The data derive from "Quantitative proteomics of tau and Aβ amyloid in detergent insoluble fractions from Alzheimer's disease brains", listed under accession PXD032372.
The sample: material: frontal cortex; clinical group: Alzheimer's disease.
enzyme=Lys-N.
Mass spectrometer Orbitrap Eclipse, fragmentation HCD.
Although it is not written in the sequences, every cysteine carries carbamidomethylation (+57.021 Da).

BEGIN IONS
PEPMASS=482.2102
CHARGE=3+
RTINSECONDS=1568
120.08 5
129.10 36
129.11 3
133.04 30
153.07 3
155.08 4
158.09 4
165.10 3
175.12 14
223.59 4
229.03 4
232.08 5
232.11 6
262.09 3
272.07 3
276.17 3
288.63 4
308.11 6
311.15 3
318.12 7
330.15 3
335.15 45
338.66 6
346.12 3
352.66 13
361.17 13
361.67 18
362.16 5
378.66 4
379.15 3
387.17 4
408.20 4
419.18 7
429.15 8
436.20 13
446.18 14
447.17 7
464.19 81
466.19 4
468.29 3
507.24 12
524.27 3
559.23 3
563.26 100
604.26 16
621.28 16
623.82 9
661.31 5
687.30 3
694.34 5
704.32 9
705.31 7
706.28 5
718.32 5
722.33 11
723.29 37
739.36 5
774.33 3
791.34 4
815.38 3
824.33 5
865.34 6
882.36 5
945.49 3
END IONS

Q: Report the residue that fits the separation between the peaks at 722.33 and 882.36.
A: Taking the difference yields 160.03, in agreement with cysteine (C) with carbamidomethylation, residue mass 160.03.

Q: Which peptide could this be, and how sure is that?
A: KFCANTCVECR - high, 99%

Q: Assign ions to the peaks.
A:
ion	m/z
y1	175.12
y2	335.15
y3	464.19
y4	563.26
y5	723.29
y6	824.33
b2	276.17
b3	436.20
b4	507.24
b5	621.28
b5^2	311.15
b6	722.33
b6^2	361.67
b7	882.36
y1-NH3	158.09
y2-NH3	318.12
y3-H2O	446.18
y3-H2O^2	223.59
b3-NH3	419.18
b5-NH3	604.26
b6-H2O	704.32
b6-NH3	705.31
b6-H2O^2	352.66
b7-NH3	865.34
a6	694.34
int. CA	232.08
int. TC	262.09
int. FC	308.11
int. CAN	346.12
imm(F)	120.08
imm(R)	129.11
imm(C(cam))	133.04

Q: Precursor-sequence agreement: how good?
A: The expected m/z is 482.2092, making the error +2.1 ppm.

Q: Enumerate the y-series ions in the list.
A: y1, y2, y3, y4, y5 and y6.

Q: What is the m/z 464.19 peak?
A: Peak at m/z 464.19, assigned y3: the last 3 residues (ECR), charge 1+.